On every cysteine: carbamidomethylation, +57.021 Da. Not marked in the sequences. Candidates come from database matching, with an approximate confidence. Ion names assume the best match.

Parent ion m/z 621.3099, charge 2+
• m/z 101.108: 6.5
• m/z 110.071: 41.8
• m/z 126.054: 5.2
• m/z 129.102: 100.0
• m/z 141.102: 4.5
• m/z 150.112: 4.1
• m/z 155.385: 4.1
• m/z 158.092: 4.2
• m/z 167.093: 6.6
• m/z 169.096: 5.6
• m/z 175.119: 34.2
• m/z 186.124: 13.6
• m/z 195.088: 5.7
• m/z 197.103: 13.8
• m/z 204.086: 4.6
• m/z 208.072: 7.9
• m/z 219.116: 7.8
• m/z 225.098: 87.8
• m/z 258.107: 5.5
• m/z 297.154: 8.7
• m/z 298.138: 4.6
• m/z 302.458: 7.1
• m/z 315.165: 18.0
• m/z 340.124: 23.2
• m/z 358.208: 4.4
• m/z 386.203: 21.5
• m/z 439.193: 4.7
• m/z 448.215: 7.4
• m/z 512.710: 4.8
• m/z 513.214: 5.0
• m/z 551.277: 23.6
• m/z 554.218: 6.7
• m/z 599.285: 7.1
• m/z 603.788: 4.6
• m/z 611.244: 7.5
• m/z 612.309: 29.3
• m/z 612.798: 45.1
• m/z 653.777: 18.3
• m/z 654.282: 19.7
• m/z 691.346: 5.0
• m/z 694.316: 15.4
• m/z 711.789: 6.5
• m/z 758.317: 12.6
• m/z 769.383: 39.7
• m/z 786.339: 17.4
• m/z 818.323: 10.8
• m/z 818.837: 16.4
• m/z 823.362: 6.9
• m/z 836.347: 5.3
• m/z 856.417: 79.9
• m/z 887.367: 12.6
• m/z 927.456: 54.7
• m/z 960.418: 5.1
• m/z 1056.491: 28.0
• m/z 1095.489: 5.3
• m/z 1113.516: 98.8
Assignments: y1 = 175.119, y5 = 551.277, y7 = 769.383, y8 = 856.417, y9 = 927.456, y10 = 1056.491, y11 = 1113.516, b2 = 186.124, b3 = 315.165, b4 = 386.203, b7 = 691.346, y1-NH3 = 158.092, b2-NH3 = 169.096, b3-H2O = 297.154, b3-NH3 = 298.138, a1 = 101.108, a4 = 358.208, parent-H2O++ = 612.309, parent-NH3++ = 612.798, int. GEA = 258.107
Suggested sequence: KGEASFASTTSR (confidence 0.99)
PTMs: none | Formula: C51H84N16O20 | Monoisotopic mass: 1240.6048 Da | Mass error: +0.4 ppm | Intensity explained: 50% | Bond coverage: 7 of 11 | Protein match: AAA+ ATPase domain-containing protein (A0A7M7G1Z9) | Observed mass: 1240.605 Da
Likely interfering peptide: SHDVDGPQHEYM(+15.99)TGDR, 3+, precursor 620.59. Ions: b2 = 225.098, b3 = 340.124, b4 = 439.193, y4 = 448.215, b5 = 554.218, b6 = 611.244, y6 = 758.317, b8 = 836.347

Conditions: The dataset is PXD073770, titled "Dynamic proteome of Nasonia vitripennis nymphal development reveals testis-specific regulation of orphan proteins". Sample source (organism): Nasonia vitripennis. Protease used: trypsin. Instrument for these spectra: Q Exactive HF.